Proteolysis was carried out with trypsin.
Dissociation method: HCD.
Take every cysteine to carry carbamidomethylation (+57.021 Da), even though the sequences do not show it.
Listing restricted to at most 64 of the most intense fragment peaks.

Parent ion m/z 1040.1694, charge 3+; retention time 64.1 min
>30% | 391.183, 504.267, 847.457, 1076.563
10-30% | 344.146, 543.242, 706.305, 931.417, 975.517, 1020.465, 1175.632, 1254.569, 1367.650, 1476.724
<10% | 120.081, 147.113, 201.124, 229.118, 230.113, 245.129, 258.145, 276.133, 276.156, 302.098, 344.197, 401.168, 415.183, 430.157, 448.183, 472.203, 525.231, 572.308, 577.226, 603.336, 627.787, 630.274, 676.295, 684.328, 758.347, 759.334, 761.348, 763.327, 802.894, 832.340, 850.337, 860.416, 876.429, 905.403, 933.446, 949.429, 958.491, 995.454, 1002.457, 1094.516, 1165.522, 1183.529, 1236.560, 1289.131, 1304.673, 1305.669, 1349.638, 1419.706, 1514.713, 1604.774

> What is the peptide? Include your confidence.
1. DLDAGAYGSVAYALFQGDEVTQPFVIDEK [99%]

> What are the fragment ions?
y7+ at 847.457; y9+ at 1076.563; y4+ at 504.267; y3+ at 391.183; b6+ at 543.242; b7+ at 706.305; y13+ at 1476.724; y8+ at 975.517; b13+ at 1254.569; b10-H2O+ at 931.417; y10+ at 1175.632; b3+ at 344.146; b11+ at 1020.465; b14+ at 1367.650; b12+ at 1183.529; y2+ at 276.156; y5+ at 603.336; b10+ at 949.429; a2+ at 201.124; internal PFV at 344.197; y8-NH3+ at 958.491; b2+ at 229.118; F immonium at 120.081; y15++ at 876.429; b4+ at 415.183; internal QGDE at 430.157; b8+ at 763.327; b11-H2O+ at 1002.457; b5+ at 472.203; y14++ at 802.894; b13-H2O+ at 1236.560; internal PF at 245.129; b12-H2O+ at 1165.522; b15+ at 1514.713; internal FQ at 276.133; b14-H2O+ at 1349.638; y11+ isotope at 1305.669; internal PFVID at 572.308; y11+ at 1304.673; y14+ at 1604.774; y1+ at 147.113; y12+ at 1419.706; b9-H2O+ at 832.340; internal TQ at 230.113; y2-H2O+ at 258.145; internal GDE at 302.098; internal FQGD at 448.183; b6-H2O+ at 525.231; internal GDEV at 401.168

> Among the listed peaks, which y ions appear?
y1, y2, y3, y4, y5, y7, y8, y9, y10, y11, y12, y13, y14 and y15.

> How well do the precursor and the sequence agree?
Error in ppm: +1.4 (calculated m/z 1040.1679).

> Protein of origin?
Protocadherin beta-5 (PCDHB5, Q9Y5E4), residues 268 to 296.